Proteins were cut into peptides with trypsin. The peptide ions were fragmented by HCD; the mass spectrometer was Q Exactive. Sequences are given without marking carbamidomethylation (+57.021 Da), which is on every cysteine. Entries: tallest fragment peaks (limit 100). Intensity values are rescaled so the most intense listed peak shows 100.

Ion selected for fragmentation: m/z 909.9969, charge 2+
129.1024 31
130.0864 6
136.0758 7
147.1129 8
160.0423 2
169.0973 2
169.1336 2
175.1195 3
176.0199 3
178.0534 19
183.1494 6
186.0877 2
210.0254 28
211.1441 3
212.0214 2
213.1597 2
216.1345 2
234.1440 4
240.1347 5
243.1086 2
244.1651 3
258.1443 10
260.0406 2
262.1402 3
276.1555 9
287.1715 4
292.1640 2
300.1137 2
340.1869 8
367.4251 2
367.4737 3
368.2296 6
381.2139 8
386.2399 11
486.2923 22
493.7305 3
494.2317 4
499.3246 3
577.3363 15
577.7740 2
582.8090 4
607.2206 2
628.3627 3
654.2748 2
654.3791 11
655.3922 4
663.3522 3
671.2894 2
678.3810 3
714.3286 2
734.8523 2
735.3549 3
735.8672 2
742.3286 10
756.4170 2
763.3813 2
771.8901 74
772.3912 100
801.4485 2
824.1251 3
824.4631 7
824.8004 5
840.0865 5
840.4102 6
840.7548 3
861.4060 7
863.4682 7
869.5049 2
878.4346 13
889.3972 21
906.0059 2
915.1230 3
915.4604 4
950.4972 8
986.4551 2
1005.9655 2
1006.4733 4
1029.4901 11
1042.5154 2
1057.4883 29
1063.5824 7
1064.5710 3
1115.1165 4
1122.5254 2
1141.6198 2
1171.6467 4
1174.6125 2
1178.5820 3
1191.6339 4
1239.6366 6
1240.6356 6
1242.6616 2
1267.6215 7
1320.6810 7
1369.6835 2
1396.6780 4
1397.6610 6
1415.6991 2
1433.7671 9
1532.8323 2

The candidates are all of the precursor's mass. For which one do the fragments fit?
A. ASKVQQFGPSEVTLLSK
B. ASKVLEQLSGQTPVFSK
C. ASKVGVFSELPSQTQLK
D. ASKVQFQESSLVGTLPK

Answer: B
Matched b and y ions stand at 6 for A, 20 for B, 6 for C and 6 for D.

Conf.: secure, 99%
Explained peaks: {"147.1129": "y1", "234.1440": "y2", "381.2139": "y3", "577.3363": "y5", "678.3810": "y6", "863.4682": "y8", "950.4972": "y9", "1063.5824": "y10", "1191.6339": "y11", "1320.6810": "y12", "1433.7671": "y13", "1532.8323": "y14", "287.1715": "b3", "386.2399": "b4", "499.3246": "b5", "628.3627": "b6", "756.4170": "b7", "869.5049": "b8", "1141.6198": "b11", "1242.6616": "b12", "129.1024": "y1-H2O", "130.0864": "y1-NH3", "216.1345": "y2-H2O", "1174.6125": "y11-NH3", "368.2296": "b4-H2O"}